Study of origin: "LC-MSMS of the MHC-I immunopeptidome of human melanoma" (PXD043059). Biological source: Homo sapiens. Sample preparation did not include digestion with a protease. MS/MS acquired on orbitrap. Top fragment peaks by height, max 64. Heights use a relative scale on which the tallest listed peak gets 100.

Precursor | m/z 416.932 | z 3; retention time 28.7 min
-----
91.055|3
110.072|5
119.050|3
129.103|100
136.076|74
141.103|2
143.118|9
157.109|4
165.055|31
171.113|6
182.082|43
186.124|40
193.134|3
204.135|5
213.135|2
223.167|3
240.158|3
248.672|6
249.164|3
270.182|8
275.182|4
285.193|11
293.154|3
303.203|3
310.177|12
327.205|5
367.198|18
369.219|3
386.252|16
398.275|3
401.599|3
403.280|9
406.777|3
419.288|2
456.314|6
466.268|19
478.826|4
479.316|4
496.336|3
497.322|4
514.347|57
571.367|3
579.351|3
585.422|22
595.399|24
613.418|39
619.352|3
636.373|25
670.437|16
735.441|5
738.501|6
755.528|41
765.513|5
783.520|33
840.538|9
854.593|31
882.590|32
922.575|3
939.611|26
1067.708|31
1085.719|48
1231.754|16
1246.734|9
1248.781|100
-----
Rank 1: RTKKVGIVGKY, near certain
Modifications: none | Theoretical neutral mass: 1247.7714 Da | Backbone bonds with an ion: 8 of 10 | Precursor neutral mass: 1247.774 Da | Order not shown by the fragments: R1-K3
Peak annotations: 1248.781 -> precursor, 136.076 -> immonium Y, 514.347 -> b4, 182.082 -> y1, 755.528 -> a7, 186.124 -> internal GK, 613.418 -> b5, 783.520 -> b7, 882.590 -> b8, 854.593 -> a8, 1067.708 -> b10, 939.611 -> b9, 636.373 -> y6, 595.399 -> b5-H2O, 585.422 -> a5, 466.268 -> y4, 367.198 -> y3, 386.252 -> b3, 670.437 -> b6, 310.177 -> y2, 285.193 -> internal KVG, 143.118 -> internal GI-CO, 270.182 -> internal VGI, 248.672 -> b4-H2O²⁺, 171.113 -> internal GI, 765.513 -> b7-H2O, 327.205 -> b6-NH3²⁺, 735.441 -> y7, 497.322 -> b4-NH3, 579.351 -> y5, 249.164 -> b4-NH3²⁺, 496.336 -> b4-H2O, 398.275 -> internal KVGI, 619.352 -> y6-NH3, 293.154 -> y2-NH3